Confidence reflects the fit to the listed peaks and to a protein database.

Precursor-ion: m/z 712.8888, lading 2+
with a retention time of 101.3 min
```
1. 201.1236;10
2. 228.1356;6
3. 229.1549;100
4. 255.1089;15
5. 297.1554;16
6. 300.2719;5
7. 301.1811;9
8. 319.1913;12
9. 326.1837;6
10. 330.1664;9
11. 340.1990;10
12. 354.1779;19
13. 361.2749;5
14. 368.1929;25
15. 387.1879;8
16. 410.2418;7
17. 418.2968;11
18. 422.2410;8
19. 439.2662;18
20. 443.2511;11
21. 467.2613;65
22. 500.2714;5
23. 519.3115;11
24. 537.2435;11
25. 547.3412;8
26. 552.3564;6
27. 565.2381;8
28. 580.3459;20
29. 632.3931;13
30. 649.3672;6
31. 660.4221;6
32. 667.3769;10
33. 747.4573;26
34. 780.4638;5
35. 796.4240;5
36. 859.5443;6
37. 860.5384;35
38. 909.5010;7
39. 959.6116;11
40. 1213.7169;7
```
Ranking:
  LGGS[+79.9663]AVISLEGK[+4.0251]PL, probability 99%
Theoretical neutral mass: 1423.7626 Da | Precursor mass error: +0.3 ppm | Intensity explained: 76% | Bonds covered: 9 of 13 | Order not fixed by the main ion series: L1-G3, S4-A5, P13-L14
Ion assignments:
```
1. 201.1236;10 (internal IS)
2. 228.1356;6 (b3)
3. 229.1549;100 (y2)
4. 255.1089;15 (none)
5. 297.1554;16 (b4-H3PO4)
6. 300.2719;5 (none)
7. 301.1811;9 (internal EGK[+4.0251]-H2O)
8. 319.1913;12 (internal EGK[+4.0251])
9. 326.1837;6 (none)
10. 330.1664;9 (internal SLE)
11. 340.1990;10 (none)
12. 354.1779;19 (none)
13. 361.2749;5 (y3)
14. 368.1929;25 (b5-H3PO4)
15. 387.1879;8 (internal SLEG)
16. 410.2418;7 (none)
17. 418.2968;11 (y4)
18. 422.2410;8 (none)
19. 439.2662;18 (none)
20. 443.2511;11 (internal ISLE)
21. 467.2613;65 (b6-H3PO4)
22. 500.2714;5 (none)
23. 519.3115;11 (none)
24. 537.2435;11 (a6)
25. 547.3412;8 (y5)
26. 552.3564;6 (none)
27. 565.2381;8 (b6)
28. 580.3459;20 (b7-H3PO4)
29. 632.3931;13 (none)
30. 649.3672;6 (none)
31. 660.4221;6 (y6)
32. 667.3769;10 (b8-H3PO4)
33. 747.4573;26 (y7)
34. 780.4638;5 (b9-H3PO4)
35. 796.4240;5 (none)
36. 859.5443;6 (none)
37. 860.5384;35 (y8)
38. 909.5010;7 (b10-H3PO4)
39. 959.6116;11 (y9)
40. 1213.7169;7 (y13-H3PO4)
```

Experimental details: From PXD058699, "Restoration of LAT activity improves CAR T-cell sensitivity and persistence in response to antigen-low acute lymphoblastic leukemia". Organism(s): Homo sapiens. Sample conditions: strain: Jurkat (CD22BBz CAR clone) co-incubated with NALM6; material: cells; time: 15 min co-incubation; extract: phosphopeptides (TiO2 and Fe-NTA enrichment); fraction: high pH fraction 5. Protein cleavage by trypsin. These are HCD spectra acquired on Q Exactive HF-X.